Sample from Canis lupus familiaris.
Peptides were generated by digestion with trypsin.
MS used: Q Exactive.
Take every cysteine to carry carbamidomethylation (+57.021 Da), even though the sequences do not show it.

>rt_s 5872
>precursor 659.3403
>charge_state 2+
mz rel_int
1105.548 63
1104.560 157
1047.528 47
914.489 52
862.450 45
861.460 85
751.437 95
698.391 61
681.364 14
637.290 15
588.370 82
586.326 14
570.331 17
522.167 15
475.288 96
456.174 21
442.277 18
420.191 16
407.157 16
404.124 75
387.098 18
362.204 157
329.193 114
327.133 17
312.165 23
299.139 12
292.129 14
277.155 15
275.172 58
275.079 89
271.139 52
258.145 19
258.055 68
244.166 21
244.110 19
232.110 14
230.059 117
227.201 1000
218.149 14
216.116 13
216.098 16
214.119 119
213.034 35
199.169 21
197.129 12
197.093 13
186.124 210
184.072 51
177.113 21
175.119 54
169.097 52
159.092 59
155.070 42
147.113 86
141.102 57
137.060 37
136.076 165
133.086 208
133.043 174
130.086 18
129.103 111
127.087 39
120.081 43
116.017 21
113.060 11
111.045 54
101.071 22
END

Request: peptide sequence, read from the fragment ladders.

The neutral mass is 1316.666 Da for the 2+ precursor at m/z 659.3403.

y series, read from the C-terminus, beginning at water plus a proton (19.018):
y1 175.119: +156.101 = R
y3 329.193: +154.074 = possibly G + P
y4 442.277: +113.084 = L/I
y5 570.331: +128.054 = Q
y6 698.391: +128.060 = Q
y7 861.460: +163.069 = Y
y8 1047.528: +186.068 = W
y9 1104.560: +57.032 = G
Last y -> MH+ (whole peptide): 213.11 = possibly G + R, or N + V

Take a proton (1.007) as the start and read the b series from the N-terminus:
b2 214.119: +213.112 = possibly G + R, or N + V
b3 271.139: +57.020 = G

These steps get as far as [213.112 Da]GWYQQL[154.074 Da]R, leaving the gaps open. L stands for leucine or isoleucine, which have the same mass.

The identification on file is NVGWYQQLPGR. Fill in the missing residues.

213.112: NV, 213.111 by calculation
154.074: PG, 154.074 by calculation
Its calculated mass is 1316.663 Da, and the precursor gives 1316.666.

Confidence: 99%
Peak annotations: 175.12 = y1 +R; 329.19 = y3 +PG; 442.28 = y4 +L; 570.33 = y5 +Q; 698.39 = y6 +Q; 861.46 = y7 +Y; 1047.53 = y8 +W; 1104.56 = y9 +G; 214.12 = b2 +NV; 271.14 = b3 +G; 312.17 = y3-17; 277.16 = y5-17^2+; 681.36 = y6-17; 197.09 = b2-17; 186.12 = a2; 420.19 = YQQ internal; 101.07 = imm. Q; 136.08 = imm. Y; 159.09 = imm. W